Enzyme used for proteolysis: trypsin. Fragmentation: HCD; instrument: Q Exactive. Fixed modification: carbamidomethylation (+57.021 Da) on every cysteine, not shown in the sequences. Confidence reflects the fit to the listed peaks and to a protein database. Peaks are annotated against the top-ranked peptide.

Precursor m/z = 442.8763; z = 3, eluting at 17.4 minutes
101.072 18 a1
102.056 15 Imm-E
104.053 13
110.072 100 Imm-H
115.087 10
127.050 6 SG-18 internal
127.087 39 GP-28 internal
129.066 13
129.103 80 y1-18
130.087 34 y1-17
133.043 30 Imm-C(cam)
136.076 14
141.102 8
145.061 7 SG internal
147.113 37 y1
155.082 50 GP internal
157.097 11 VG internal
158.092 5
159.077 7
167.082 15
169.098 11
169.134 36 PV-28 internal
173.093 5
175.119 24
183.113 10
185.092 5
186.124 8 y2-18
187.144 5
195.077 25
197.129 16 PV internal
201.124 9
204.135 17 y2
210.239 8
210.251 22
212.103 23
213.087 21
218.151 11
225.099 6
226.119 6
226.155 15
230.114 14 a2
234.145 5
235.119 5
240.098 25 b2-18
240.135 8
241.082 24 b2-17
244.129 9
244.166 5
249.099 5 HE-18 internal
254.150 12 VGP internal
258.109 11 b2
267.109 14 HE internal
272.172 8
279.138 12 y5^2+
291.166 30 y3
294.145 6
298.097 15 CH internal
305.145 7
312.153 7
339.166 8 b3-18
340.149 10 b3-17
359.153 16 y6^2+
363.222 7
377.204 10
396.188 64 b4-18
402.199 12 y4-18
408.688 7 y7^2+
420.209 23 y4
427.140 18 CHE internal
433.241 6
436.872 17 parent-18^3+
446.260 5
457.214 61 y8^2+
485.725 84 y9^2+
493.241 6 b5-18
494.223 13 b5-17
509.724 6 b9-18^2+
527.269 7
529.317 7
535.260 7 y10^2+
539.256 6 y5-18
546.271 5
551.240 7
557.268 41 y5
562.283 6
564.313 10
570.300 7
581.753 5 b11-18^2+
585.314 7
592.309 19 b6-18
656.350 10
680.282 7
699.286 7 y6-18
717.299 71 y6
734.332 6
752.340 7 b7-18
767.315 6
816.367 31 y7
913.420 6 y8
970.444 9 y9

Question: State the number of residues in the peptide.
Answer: The peptide has 12 residues.

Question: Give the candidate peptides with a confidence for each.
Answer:
* QEVGPVCHESGK, probability 99%

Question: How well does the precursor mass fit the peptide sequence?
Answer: Referenced to the computed m/z of 442.8751, the error is +2.8 ppm.